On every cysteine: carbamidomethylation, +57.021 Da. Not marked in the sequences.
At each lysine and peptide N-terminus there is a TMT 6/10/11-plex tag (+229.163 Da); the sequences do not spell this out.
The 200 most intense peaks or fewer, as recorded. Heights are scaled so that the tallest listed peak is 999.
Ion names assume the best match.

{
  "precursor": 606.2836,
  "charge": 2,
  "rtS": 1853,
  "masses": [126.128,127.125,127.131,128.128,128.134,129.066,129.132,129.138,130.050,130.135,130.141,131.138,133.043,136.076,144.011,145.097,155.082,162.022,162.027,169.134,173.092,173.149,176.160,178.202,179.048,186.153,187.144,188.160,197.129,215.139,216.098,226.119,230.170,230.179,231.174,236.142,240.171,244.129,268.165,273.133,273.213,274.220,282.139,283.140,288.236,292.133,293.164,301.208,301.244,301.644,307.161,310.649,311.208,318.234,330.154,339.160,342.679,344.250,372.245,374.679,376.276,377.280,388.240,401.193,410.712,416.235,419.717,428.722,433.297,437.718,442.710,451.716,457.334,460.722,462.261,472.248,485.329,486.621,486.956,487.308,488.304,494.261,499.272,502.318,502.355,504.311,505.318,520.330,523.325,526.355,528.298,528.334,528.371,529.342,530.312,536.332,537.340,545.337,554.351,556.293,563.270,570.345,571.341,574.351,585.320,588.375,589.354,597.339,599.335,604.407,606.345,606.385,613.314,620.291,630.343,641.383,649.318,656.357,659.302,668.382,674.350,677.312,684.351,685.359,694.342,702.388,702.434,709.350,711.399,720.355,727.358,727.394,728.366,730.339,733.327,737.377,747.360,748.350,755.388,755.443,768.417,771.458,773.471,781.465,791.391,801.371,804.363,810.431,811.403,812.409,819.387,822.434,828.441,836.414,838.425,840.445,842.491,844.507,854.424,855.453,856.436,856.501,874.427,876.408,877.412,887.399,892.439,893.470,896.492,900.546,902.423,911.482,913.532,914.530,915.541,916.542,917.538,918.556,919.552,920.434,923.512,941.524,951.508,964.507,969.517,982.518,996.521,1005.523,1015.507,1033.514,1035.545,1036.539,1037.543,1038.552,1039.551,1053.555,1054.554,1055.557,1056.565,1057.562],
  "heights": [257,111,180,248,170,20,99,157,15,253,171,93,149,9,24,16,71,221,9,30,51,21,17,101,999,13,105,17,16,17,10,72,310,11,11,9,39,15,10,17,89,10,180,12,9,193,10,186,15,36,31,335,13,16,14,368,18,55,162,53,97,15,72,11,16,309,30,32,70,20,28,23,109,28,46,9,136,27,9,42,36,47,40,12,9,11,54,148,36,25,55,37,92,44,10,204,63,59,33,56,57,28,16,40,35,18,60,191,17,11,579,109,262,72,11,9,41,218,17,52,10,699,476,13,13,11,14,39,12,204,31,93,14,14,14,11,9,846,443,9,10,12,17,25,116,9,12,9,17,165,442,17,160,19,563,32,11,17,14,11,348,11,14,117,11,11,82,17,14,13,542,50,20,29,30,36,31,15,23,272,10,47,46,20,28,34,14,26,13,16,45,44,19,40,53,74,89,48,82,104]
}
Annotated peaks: 179.048 y1 +C | 292.133 y2 +I | 301.208 b1 +A | 416.235 b2 +D | 563.270 b3 +M(ox) | 620.291 b4 +G | 677.312 b5 +G | 748.350 b6 +A | 819.387 b7 +A | 920.434 b8 +T | 1033.514 b9 +I | 499.272 b3-CH4SO | 556.293 b4-CH4SO | 613.314 b5-CH4SO | 659.302 b5-H2O | 684.351 b6-CH4SO | 730.339 b6-H2O | 755.388 b7-CH4SO | 801.371 b7-H2O | 856.436 b8-CH4SO | 902.423 b8-H2O | 969.517 b9-CH4SO | 1015.507 b9-H2O | 273.213 a1 | 388.240 a2 | 649.318 a5 | 720.355 a6 | 791.391 a7 | 892.439 a8 | 1005.523 a9 | 226.119 internal-AAT-H2O | 244.129 internal-AAT | 133.043 immonium C(cam) | 230.170 cleaved tag | 126.128 reporter | 127.125 reporter | 127.131 reporter | 128.128 reporter | 128.134 reporter | 129.132 reporter | 129.138 reporter | 130.135 reporter | 130.141 reporter | 131.138 reporter | 231.174 cleaved tag 13C | 685.359 b6-CH4SO 13C
Proposed peptide: ADM(ox)GGAATIC (0.99)
PTMs: oxidation on M3; Monoisotopic mass: 1210.5525 Da; Mass error: +0.1 ppm; Explained intensity: 54%

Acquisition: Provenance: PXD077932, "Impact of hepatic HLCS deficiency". The sample originates from Mus musculus. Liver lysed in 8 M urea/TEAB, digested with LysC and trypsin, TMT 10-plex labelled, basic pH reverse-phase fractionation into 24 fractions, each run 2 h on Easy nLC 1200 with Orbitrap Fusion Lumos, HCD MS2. Experimental condition: run type: fraction series; material: liver; genotype: Hlcs floxed; time: 24 h fasted; tmt mix: eGFP-injected control and iCre-injected Hlcs liver knockout; fraction: 3. Enzymatic digestion was performed using trypsin. Instrument: Orbitrap Fusion Lumos, HCD.